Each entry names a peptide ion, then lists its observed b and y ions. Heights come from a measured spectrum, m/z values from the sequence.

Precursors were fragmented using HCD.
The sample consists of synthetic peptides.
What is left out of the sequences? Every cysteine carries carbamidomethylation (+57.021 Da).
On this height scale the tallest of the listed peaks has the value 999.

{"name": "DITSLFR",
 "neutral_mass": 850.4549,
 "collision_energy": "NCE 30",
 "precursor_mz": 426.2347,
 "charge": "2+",
 "msms": {"175.119": [70, "y1"],"229.118": [120, "b2"],"322.187": [30, "y2"],"435.271": [90, "y3"],"522.303": [200, "y4"],"623.351": [999, "y5"]}}

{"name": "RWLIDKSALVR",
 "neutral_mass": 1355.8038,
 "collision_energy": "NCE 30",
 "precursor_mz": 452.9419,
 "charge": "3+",
 "msms": {"175.119": [130, "y1"],"273.174": [20, "y5^2+"],"274.187": [90, "y2"],"337.221": [100, "y6^2+"],"343.188": [50, "b2"],"387.271": [260, "y3"],"394.735": [30, "y7^2+"],"450.259": [150, "b7^2+"],"456.272": [430, "b3"],"458.309": [450, "y4"],"485.777": [30, "b8^2+"],"545.341": [999, "y5"],"569.356": [360, "b4"],"673.436": [140, "y6"],"684.383": [559, "b5"],"788.462": [140, "y7"],"812.478": [100, "b6"]}}

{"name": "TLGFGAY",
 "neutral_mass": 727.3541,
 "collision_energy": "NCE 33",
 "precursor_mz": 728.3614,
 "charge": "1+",
 "msms": {"182.081": [390, "y1"],"215.139": [639, "b2"],"253.118": [260, "y2"],"272.160": [999, "b3"],"310.140": [240, "y3"],"419.229": [80, "b4"],"457.208": [140, "y4"],"476.250": [90, "b5"],"514.230": [70, "y5"],"547.287": [100, "b6"],"627.314": [40, "y6"]}}

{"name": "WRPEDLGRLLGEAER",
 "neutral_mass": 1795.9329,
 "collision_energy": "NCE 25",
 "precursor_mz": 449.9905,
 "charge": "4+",
 "msms": {"175.119": [71, "y1"],"188.103": [35, "y3^2+"],"281.135": [12, "y5^2+"],"285.145": [24, "b4^2+"],"304.162": [71, "y2"],"342.659": [59, "b5^2+"],"343.188": [94, "b2"],"371.884": [24, "y10^3+"],"375.199": [235, "y3"],"399.201": [24, "b6^2+"],"472.270": [12, "y8^2+"],"485.591": [270, "y13^3+"],"500.780": [917, "y9^2+"],"504.241": [59, "y4"],"505.762": [35, "b8^2+"],"537.625": [999, "y14^3+"],"557.322": [400, "y10^2+"],"561.263": [153, "y5"],"562.304": [118, "b9^2+"],"569.283": [35, "b4"],"614.836": [235, "y11^2+"],"618.846": [59, "b10^2+"],"647.357": [165, "b11^2+"],"679.357": [82, "y12^2+"],"684.310": [247, "b5"],"711.878": [71, "b12^2+"],"727.884": [47, "y13^2+"],"787.431": [12, "y7"]}}

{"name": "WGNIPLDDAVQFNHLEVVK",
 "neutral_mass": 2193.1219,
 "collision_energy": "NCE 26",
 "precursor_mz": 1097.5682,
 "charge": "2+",
 "msms": {"345.250": [59, "y3"],"358.151": [823, "b3"],"471.235": [470, "b4"],"474.292": [59, "y4"],"796.399": [176, "b7"],"838.478": [118, "y7"],"862.454": [999, "y15^2+"],"911.426": [59, "b8"],"918.996": [118, "y16^2+"],"974.981": [118, "b17^2+"],"976.018": [118, "y17^2+"],"985.547": [118, "y8"],"1024.515": [118, "b18^2+"],"1081.531": [118, "b10"],"1113.605": [235, "y9"],"1212.674": [59, "y10"],"1283.711": [118, "y11"],"1398.738": [118, "y12"],"1723.901": [294, "y15"]}}